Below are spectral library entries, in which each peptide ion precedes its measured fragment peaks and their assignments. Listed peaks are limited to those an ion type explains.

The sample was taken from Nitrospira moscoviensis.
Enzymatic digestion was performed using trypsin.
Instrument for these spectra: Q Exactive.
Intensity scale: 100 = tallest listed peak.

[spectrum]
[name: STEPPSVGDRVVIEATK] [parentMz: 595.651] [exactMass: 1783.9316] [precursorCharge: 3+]
| m/z | RelativeIntensity | assignment |
| --- | --- | --- |
| 171.077 | 100 | b2-18 |
| 129.103 | 80 | y1-18 |
| 734.414 | 72 | y14^2+ |
| 685.887 | 61 | y13^2+ |
| 147.113 | 55 | y1 |
| 161.092 | 37 | a2 |
| 130.087 | 34 | y1-17 |
| 300.120 | 34 | b3-18 |
| 248.161 | 32 | y2 |
| 189.088 | 30 | b2 |
| 319.199 | 26 | y3 |
| 209.092 | 17 | internal-EP-18 |
| 637.361 | 16 | y12^2+ |
| 489.943 | 15 | y14^3+ |
| 185.092 | 14 | internal-PS |
| 448.242 | 13 | y4 |
| 230.150 | 12 | y2-18 |
| 1370.761 | 12 | y13 |
| 789.932 | 11 | y15-18^2+ |
| 272.124 | 11 | internal-VGD |
| 227.102 | 11 | internal-EP |
| 157.098 | 11 | internal-VG |
Probability correct: 0.99

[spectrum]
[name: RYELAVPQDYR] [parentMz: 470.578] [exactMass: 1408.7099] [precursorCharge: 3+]
| m/z | RelativeIntensity | assignment |
| --- | --- | --- |
| 338.183 | 100 | y2 |
| 633.337 | 96 | b5 |
| 678.322 | 63 | y5 |
| 175.119 | 55 | y1 |
| 136.076 | 54 | imm(Y) |
| 605.344 | 43 | a5 |
| 562.299 | 40 | b4 |
| 581.270 | 29 | y4 |
| 449.215 | 24 | b3 |
| 339.665 | 23 | y5^2+ |
| 102.056 | 20 | imm(E) |
| 101.072 | 20 | imm(Q) |
| 341.146 | 18 | internal-PQD |
| 453.209 | 15 | y3 |
Probability correct: 0.99

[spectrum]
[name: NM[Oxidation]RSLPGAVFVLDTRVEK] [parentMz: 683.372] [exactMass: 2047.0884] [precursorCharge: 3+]
| m/z | RelativeIntensity | assignment |
| --- | --- | --- |
| 632.375 | 100 | y5 |
| 860.489 | 73 | y7 |
| 843.414 | 60 | b8 |
| 942.484 | 57 | b9 |
| 959.555 | 45 | y8 |
| 747.401 | 43 | y6 |
| 147.113 | 42 | y1 |
| 422.211 | 35 | b8^2+ |
| 226.120 | 25 | internal-PGA |
| 618.303 | 23 | b5 |
| 878.487 | 22 | b9-64 |
| 914.493 | 21 | a9 |
| 779.415 | 20 | b8-64 |
| 258.147 | 20 | y2-18 |
| 772.386 | 16 | b7 |
Probability correct: 0.99